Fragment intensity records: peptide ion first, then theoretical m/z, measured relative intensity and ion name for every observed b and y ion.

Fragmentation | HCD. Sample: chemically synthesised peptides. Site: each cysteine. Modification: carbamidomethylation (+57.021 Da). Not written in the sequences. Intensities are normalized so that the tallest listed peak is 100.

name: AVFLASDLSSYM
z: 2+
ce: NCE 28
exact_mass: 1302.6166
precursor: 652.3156
mz_values: [150.058, 313.122, 318.181, 817.445, 704.361, 171.113, 502.302, 431.265, 400.154, 487.186, 589.334, 904.477, 991.509]
intensity_values: [100, 59, 49, 41, 28, 26, 24, 21, 11, 10, 8, 8, 8]
ann: ["y1", "y2", "b3", "b8", "b7", "b2", "b5", "b4", "y3", "y4", "b6", "b9", "b10"]

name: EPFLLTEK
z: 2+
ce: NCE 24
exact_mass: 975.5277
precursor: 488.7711
mz_values: [490.287, 377.203, 750.440, 603.371, 375.723, 276.155, 424.250, 147.113]
intensity_values: [100, 81, 44, 40, 21, 10, 9, 8]
ann: ["y4", "y3", "y6", "y5", "y6++", "y2", "y7++", "y1"]

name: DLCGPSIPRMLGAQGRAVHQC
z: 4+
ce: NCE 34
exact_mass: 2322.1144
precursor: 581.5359
mz_values: [645.665, 179.048, 699.008, 626.658, 229.118, 790.898, 627.326, 307.107, 939.483, 527.601, 389.149, 444.166, 967.994, 890.951, 594.303, 940.485, 847.440, 664.322, 542.259, 565.296]
intensity_values: [100, 88, 56, 49, 34, 26, 24, 20, 15, 12, 10, 10, 10, 9, 8, 7, 5, 3, 2, 2]
ann: ["y18+++", "y1", "y19+++", "y17+++", "b2", "y14++", "b18+++", "y2", "y17++", "y14+++", "b3", "y3", "y18++", "b17++", "b17+++", "b18++", "y15++", "y12++", "y10++", "y15+++"]

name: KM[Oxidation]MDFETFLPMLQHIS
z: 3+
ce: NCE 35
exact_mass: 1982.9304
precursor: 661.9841
mz_values: [825.429, 413.218, 899.364, 1046.432, 356.193, 798.316, 597.336, 728.376, 669.273, 110.071, 106.050, 522.205, 219.134, 450.186, 1159.516, 469.760, 484.251, 938.513]
intensity_values: [100, 50, 45, 45, 40, 22, 17, 17, 15, 14, 13, 10, 9, 9, 7, 6, 6, 6]
ann: ["y7", "y7++", "b7", "b8", "y3", "b6", "y5", "y6", "b5", "imm(H)", "y1", "b4", "y2", "b7++", "b9", "y8++", "y4", "y8"]

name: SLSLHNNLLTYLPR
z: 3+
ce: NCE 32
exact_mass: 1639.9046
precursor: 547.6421
mz_values: [649.367, 548.319, 762.451, 766.384, 879.468, 385.256, 272.172, 201.123, 620.844, 720.902, 383.696, 652.341, 175.119, 440.238, 538.298, 1103.621, 547.304, 992.552, 288.155, 325.187, 875.535, 989.578]
intensity_values: [100, 38, 30, 28, 22, 17, 15, 13, 10, 8, 5, 5, 4, 4, 4, 4, 3, 3, 2, 2, 2, 2]
ann: ["y5", "y4", "y6", "b7", "b8", "y3", "y2", "b2", "y10++", "y12++", "b7++", "b6", "y1", "b8++", "b5", "y9", "b10++", "b9", "b3", "y5++", "y7", "y8"]

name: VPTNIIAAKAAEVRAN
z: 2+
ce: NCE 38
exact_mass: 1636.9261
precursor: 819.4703
mz_values: [1000.553, 1113.637, 929.516, 412.219, 730.384, 459.267, 858.479, 525.303, 197.128, 659.347, 1226.722, 1441.812, 298.176, 1340.765, 360.199, 769.936, 588.310, 638.387, 133.061, 557.322, 500.780, 709.424, 721.410, 979.594]
intensity_values: [100, 85, 53, 43, 42, 37, 37, 27, 21, 19, 18, 18, 10, 10, 8, 8, 7, 7, 6, 6, 5, 4, 3, 3]
ann: ["y10", "y11", "y9", "b4", "y7", "y4", "y8", "b5", "b2", "y6", "y12", "y14", "b3", "y13", "y3", "y15++", "y5", "b6", "y1", "y11++", "y10++", "b7", "y14++", "b10"]

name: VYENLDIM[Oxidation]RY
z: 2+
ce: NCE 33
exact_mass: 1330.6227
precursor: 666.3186
mz_values: [713.329, 1069.498, 263.139, 940.456, 598.302, 826.413, 485.218, 338.182, 392.182, 1232.562, 506.225, 619.309, 182.081]
intensity_values: [100, 96, 87, 81, 58, 43, 40, 22, 16, 16, 10, 6, 4]
ann: ["y5", "y8", "b2", "y7", "y4", "y6", "y3", "y2", "b3", "y9", "b4", "b5", "y1"]

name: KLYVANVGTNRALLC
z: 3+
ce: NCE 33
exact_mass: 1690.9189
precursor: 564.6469
mz_values: [179.048, 292.133, 904.467, 689.398, 700.904, 644.362, 504.318, 575.355, 847.445, 746.398, 608.844, 757.446, 405.250, 242.186, 788.466, 632.355, 845.488, 1003.535]
intensity_values: [100, 24, 24, 18, 18, 15, 11, 11, 10, 8, 6, 6, 5, 4, 3, 2, 2, 2]
ann: ["y1", "y2", "y8", "b6", "b13++", "b12++", "b4", "b5", "y7", "y6", "b11++", "b14++", "b3", "b2", "b7", "y5", "b8", "y9"]

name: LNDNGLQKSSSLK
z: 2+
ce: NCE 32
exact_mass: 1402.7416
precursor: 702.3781
mz_values: [521.293, 147.113, 645.836, 228.134, 649.388, 947.552, 777.446, 531.301, 588.815, 1176.622, 343.161, 474.280, 890.531, 1061.595, 260.197, 434.261, 347.229, 514.226, 629.325, 1257.643, 1290.665, 457.204, 755.368, 970.495, 1057.527, 1144.559]
intensity_values: [100, 92, 80, 76, 72, 72, 60, 56, 52, 44, 40, 36, 32, 32, 28, 28, 24, 12, 12, 12, 8, 4, 4, 4, 4, 4]
ann: ["y5", "y1", "y12++", "b2", "y6", "y9", "y7", "y10++", "y11++", "y11", "b3", "y9++", "y8", "y10", "y2", "y4", "y3", "b5", "b12++", "b12", "y12", "b4", "b7", "b9", "b10", "b11"]

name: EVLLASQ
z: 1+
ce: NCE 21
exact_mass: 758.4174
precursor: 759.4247
mz_values: [526.324, 613.356, 455.286, 418.230, 531.314, 342.202, 305.146, 234.108, 229.118, 147.076]
intensity_values: [100, 51, 41, 25, 22, 18, 16, 5, 3, 2]
ann: ["b5", "b6", "b4", "y4", "y5", "b3", "y3", "y2", "b2", "y1"]

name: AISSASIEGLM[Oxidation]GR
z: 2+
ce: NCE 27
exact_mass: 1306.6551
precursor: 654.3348
mz_values: [678.324, 878.440, 1123.541, 549.281, 185.128, 791.408, 949.477, 1036.509, 272.160, 379.176, 562.274, 232.140, 517.262, 430.230, 492.260, 359.193, 475.242, 759.388, 518.758, 630.346, 175.119, 396.208, 439.724, 618.816, 816.410, 929.494]
intensity_values: [100, 98, 77, 68, 55, 40, 31, 26, 20, 15, 14, 12, 12, 11, 9, 6, 5, 4, 3, 3, 2, 2, 2, 2, 2, 1]
ann: ["y6", "y8", "y11", "y5", "b2", "y7", "y9", "y10", "b3", "y3", "y11++", "y2", "b6", "b5", "y4", "b4", "y9++", "b8", "y10++", "b7", "y1", "y7++", "y8++", "y12++", "b9", "b10"]

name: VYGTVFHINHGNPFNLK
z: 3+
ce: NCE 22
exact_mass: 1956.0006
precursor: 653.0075
mz_values: [847.942, 929.473, 263.139, 719.373, 768.907, 645.839, 819.431, 618.361, 320.160, 421.208, 670.331, 789.425, 584.799, 613.309, 147.113, 520.277, 520.767, 577.309]
intensity_values: [100, 22, 21, 14, 9, 6, 6, 4, 3, 3, 3, 3, 2, 2, 1, 1, 1, 1]
ann: ["y15++", "y16++", "b2", "y12++", "y13++", "y11++", "y14++", "y5", "b3", "b4", "b12++", "y7", "b10++", "b11++", "y1", "b5", "y9++", "y10++"]

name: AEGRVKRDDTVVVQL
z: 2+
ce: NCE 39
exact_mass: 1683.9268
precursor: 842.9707
mz_values: [514.268, 614.326, 663.860, 456.754, 414.210, 777.423, 201.087, 564.791, 713.394, 742.931, 132.102, 260.160, 399.241, 912.501, 513.278, 1027.528]
intensity_values: [100, 36, 34, 31, 20, 20, 19, 17, 17, 16, 10, 10, 10, 6, 5, 5]
ann: ["b9++", "b11++", "b12++", "b8++", "b4", "b14++", "b2", "b10++", "b13++", "y13++", "y1", "y2", "b7++", "b8", "b5", "b9"]

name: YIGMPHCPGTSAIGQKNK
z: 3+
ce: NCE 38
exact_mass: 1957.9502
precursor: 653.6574
mz_values: [1100.606, 574.331, 334.176, 277.155, 261.156, 747.878, 389.251, 1260.636, 687.415, 147.113, 758.452, 845.484, 699.351, 1003.553, 507.220, 630.822, 517.309, 841.909, 131.081, 898.451, 946.532]
intensity_values: [100, 74, 71, 42, 39, 32, 29, 29, 26, 23, 19, 19, 13, 13, 10, 10, 6, 6, 3, 3, 3]
ann: ["y11", "y5", "b3", "b2", "y2", "y14++", "y3", "y12", "y6", "y1", "y7", "y8", "y13++", "y10", "b9++", "y12++", "y4", "y16++", "y2++", "y17++", "y9"]